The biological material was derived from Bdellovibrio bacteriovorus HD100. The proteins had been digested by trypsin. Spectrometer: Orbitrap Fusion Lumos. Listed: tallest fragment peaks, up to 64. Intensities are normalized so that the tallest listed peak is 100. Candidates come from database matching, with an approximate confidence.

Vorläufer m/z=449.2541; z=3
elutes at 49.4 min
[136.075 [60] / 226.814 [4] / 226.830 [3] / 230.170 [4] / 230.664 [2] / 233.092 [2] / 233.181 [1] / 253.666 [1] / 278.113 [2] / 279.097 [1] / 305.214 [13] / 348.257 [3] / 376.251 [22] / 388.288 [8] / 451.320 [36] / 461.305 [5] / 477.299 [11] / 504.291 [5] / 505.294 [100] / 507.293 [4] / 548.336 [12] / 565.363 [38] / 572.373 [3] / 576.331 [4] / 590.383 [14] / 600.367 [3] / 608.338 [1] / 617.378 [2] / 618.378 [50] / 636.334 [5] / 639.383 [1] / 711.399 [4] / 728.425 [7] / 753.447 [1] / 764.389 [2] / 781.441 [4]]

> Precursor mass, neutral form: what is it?
Subtract 1.00728 from the m/z and multiply the result by 3: 1344.740 Da.

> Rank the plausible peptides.
[TMTpro]-AMEAGMK[TMTpro]
Probability correct: 0.99

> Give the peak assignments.
451.32 → y1
639.38 → y3
376.25 → b1
507.29 → b2
636.33 → b3
764.39 → b5
348.26 → a1
608.34 → a3
305.21 → tag ion

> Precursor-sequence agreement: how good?
That is an error of +1.0 ppm, since the calculated m/z is 449.2536.